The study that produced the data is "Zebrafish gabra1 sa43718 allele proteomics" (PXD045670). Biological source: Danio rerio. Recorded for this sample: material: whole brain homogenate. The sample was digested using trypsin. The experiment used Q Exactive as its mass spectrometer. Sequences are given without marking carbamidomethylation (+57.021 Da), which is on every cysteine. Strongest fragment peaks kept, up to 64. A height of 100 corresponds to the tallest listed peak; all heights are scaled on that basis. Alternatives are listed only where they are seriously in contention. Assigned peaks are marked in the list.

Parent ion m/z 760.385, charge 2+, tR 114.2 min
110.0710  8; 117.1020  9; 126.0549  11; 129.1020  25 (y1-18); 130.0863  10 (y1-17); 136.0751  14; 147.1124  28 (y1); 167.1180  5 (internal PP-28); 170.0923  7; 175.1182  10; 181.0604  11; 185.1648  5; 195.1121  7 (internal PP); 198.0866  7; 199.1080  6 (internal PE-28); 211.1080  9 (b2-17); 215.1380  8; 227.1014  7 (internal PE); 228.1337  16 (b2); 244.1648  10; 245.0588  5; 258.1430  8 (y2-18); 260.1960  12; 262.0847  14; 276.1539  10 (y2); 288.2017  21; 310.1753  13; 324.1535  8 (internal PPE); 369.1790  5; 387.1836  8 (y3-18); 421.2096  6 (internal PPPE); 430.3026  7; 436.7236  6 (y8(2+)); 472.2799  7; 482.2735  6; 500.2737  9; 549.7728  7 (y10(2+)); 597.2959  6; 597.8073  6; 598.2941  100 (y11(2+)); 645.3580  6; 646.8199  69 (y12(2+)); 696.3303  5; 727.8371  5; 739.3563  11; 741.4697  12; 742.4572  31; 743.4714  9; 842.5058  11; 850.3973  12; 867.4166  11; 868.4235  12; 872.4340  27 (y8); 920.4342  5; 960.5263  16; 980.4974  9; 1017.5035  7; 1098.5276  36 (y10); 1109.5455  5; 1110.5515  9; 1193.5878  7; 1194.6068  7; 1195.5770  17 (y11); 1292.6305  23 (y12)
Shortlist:
#1 VQPPPEPVAAEEEK: 0.90
Mods: none | Formula: C67H106N16O24 | Calculated mass: 1518.7566 Da | Explained intensity: 52% | Taxon: Danio rerio | Measured neutral mass: 1518.755 Da | Specificity: one end was not made by the enzyme